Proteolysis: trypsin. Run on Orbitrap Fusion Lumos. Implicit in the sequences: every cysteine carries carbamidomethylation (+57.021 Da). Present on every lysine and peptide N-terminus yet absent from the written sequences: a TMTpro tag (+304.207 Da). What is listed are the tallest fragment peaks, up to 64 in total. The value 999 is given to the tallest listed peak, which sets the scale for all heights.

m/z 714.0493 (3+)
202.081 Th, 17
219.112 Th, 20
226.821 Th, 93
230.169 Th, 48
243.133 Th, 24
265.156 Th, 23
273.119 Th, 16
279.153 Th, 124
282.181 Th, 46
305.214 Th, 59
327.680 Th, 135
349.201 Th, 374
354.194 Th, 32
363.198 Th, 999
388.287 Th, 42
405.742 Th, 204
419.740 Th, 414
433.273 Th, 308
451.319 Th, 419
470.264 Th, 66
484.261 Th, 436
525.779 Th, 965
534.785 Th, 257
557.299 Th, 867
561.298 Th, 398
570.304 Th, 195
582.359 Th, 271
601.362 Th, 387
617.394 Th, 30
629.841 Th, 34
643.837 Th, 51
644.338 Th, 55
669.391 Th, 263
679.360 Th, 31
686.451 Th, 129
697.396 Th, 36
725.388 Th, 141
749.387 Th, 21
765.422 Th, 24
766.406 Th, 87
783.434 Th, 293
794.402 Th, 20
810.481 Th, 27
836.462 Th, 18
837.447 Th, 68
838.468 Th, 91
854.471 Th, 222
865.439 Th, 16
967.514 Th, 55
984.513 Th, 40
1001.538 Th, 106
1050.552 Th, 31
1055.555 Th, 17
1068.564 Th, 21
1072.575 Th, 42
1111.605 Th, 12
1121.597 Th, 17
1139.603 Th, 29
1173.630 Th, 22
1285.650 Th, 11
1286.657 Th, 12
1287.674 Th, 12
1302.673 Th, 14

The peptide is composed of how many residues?
It has 14 residues.

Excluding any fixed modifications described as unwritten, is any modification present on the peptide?
No, nothing to report.

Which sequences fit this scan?
DHPAIETAFANSMK (confidence 99%)

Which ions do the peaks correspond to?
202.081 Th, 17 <internal-NS>
219.112 Th, 20 <internal-AF>
226.821 Th, 93 <?>
230.169 Th, 48 <?>
243.133 Th, 24 <internal-IE>
265.156 Th, 23 <?>
273.119 Th, 16 <internal-ANS>
279.153 Th, 124 <b2²⁺>
282.181 Th, 46 <internal-PAI>
305.214 Th, 59 <intact tag>
327.680 Th, 135 <b3²⁺>
349.201 Th, 374 <?>
354.194 Th, 32 <b4-H2O²⁺>
363.198 Th, 999 <b4²⁺>
388.287 Th, 42 <?>
405.742 Th, 204 <?>
419.740 Th, 414 <b5²⁺>
433.273 Th, 308 <?>
451.319 Th, 419 <y1>
470.264 Th, 66 <?>
484.261 Th, 436 <b6²⁺>
525.779 Th, 965 <b7-H2O²⁺>
534.785 Th, 257 <b7²⁺>
557.299 Th, 867 <b2>
561.298 Th, 398 <b8-H2O²⁺>
570.304 Th, 195 <b8²⁺>
582.359 Th, 271 <y2>
601.362 Th, 387 <?>
617.394 Th, 30 <?>
629.841 Th, 34 <?>
643.837 Th, 51 <b9²⁺>
644.338 Th, 55 <b9²⁺ 13C>
669.391 Th, 263 <y3>
679.360 Th, 31 <b10²⁺>
686.451 Th, 129 <?>
697.396 Th, 36 <a4>
725.388 Th, 141 <b4>
749.387 Th, 21 <?>
765.422 Th, 24 <y4-H2O>
766.406 Th, 87 <y4-NH3>
783.434 Th, 293 <y4>
794.402 Th, 20 <?>
810.481 Th, 27 <a5>
836.462 Th, 18 <y5-H2O>
837.447 Th, 68 <y5-NH3>
838.468 Th, 91 <b5>
854.471 Th, 222 <y5>
865.439 Th, 16 <?>
967.514 Th, 55 <b6>
984.513 Th, 40 <y6-NH3>
1001.538 Th, 106 <y6>
1050.552 Th, 31 <b7-H2O>
1055.555 Th, 17 <y7-NH3>
1068.564 Th, 21 <b7>
1072.575 Th, 42 <y7>
1111.605 Th, 12 <a8>
1121.597 Th, 17 <b8-H2O>
1139.603 Th, 29 <b8>
1173.630 Th, 22 <y8>
1285.650 Th, 11 <y9-NH3>
1286.657 Th, 12 <b9>
1287.674 Th, 12 <?>
1302.673 Th, 14 <y9>

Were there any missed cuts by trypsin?
Missed cleavages: none.

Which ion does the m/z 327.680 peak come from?
What appears at m/z 327.680 is b3²⁺, namely the first 3 residues (DHP), charge 2+.